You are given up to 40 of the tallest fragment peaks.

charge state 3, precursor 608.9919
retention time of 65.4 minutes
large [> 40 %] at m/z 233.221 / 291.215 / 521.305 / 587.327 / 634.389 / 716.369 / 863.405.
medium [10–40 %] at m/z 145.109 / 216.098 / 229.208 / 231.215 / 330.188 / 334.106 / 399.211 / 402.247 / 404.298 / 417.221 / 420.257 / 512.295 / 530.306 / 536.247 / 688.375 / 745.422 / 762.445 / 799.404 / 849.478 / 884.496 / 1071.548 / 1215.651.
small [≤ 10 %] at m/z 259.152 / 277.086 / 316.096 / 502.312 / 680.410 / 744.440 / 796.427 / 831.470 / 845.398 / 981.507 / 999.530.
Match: (itraq4)-NASLGEM(ox)ISQLTEK(itraq4), confident, 99%
Elemental formula: C71[13C]6H133N19[15N]2O27S
Theoretical neutral mass: 1823.9542 Da
Precursor error: -0.2 ppm
Matched intensity: 79%
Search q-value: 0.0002
Observed mass: 1823.954 Da
Residues the ladder does not order: none
Explained peaks: tag ion (145.109); int. SQ (216.098); b1 (259.152); int. EM(ox) (277.086); y1 (291.215); int. GEM(ox)-H2O (316.096); b2 (330.188); int. GEM(ox) (334.106); b3-H2O (399.211); y2-H2O (402.247); b3 (417.221); y2 (420.257); a4 (502.312); b4-H2O (512.295); y3 (521.305); b4 (530.306); b5 (587.327); y4 (634.389); a6 (688.375); b6 (716.369); y5-H2O (744.440); y5-NH3 (745.422); y5 (762.445); b7-CH4SO (799.404); y6-H2O (831.470); b7-H2O (845.398); y6 (849.478); b7 (863.405)

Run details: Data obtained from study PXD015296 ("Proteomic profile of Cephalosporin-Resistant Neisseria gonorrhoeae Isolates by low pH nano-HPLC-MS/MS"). Biological source: Neisseria gonorrhoeae. Experimental condition: material: cells; medium: GC agar; time: 20 h growth; extract: whole-cell lysate, tryptic peptides; itraq channels: reference strain ATCC 49226 (114) and three cephalosporin-resistant clinical isolates (115, 116, 117). Enzyme: trypsin. The mass spectrometer used for acquisition was Q Exactive.